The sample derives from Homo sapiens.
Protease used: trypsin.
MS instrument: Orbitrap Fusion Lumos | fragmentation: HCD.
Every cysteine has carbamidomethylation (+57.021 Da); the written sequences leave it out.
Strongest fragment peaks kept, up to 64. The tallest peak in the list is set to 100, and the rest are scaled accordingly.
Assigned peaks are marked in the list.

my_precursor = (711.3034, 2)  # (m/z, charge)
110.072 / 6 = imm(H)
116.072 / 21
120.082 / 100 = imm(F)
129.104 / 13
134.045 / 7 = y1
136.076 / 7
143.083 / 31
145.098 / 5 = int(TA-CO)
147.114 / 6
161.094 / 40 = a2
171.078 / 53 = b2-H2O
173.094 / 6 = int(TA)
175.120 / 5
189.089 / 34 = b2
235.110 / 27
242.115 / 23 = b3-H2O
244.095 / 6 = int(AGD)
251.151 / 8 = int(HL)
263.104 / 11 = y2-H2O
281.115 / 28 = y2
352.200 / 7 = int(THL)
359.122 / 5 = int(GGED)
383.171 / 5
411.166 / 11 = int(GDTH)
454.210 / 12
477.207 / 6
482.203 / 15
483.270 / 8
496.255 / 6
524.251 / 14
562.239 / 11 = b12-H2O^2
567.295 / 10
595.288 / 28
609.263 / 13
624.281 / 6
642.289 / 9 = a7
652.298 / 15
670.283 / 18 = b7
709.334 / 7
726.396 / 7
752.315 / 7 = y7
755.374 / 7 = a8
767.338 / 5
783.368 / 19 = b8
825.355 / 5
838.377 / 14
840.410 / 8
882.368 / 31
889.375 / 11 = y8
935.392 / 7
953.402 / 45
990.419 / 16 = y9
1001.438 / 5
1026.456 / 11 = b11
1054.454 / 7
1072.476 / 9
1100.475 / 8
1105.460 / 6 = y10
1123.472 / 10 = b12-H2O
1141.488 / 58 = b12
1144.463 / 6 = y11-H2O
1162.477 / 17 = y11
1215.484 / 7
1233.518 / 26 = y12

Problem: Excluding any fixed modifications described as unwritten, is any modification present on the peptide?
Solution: No, there is none to report.

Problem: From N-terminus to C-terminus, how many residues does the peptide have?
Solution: The peptide has 14 residues.

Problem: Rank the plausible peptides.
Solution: STAGDTHLGGEDFD (confidence 0.99)

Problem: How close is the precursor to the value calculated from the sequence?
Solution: Since the calculated m/z is 711.2944, the error works out to +12.6 ppm.

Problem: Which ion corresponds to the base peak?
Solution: m/z 120.082: imm(F), the immonium ion of phenylalanine.